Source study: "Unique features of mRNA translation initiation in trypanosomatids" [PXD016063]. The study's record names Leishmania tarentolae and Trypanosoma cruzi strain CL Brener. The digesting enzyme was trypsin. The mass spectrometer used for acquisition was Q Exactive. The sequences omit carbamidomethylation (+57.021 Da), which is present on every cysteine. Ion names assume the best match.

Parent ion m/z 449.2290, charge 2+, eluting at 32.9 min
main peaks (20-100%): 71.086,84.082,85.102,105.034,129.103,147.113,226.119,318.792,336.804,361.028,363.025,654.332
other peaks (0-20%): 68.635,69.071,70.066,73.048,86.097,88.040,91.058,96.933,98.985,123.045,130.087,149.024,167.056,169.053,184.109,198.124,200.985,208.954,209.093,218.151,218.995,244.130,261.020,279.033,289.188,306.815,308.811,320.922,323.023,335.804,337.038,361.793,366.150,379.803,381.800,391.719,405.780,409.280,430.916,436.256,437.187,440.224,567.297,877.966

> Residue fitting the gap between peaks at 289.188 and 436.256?
The distance between the peaks is 147.068, which fits the residue mass of phenylalanine (F), 147.068.

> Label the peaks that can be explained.
y1+ 147.113
y2+ 218.151
y3+ 289.188
y4+ 436.256
y5+ 567.297
y6+ 654.332
y7++ 391.719
b2+ 244.130
y1-H2O+ 129.103
y1-NH3+ 130.087
b2-H2O+ 226.119
a1+ 88.040
parent-H2O++ 440.224
int. SMF 366.150
int. SMFA 437.187
immonium K-NH3 84.082

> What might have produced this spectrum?
DKSMFAAK
Confidence: 99%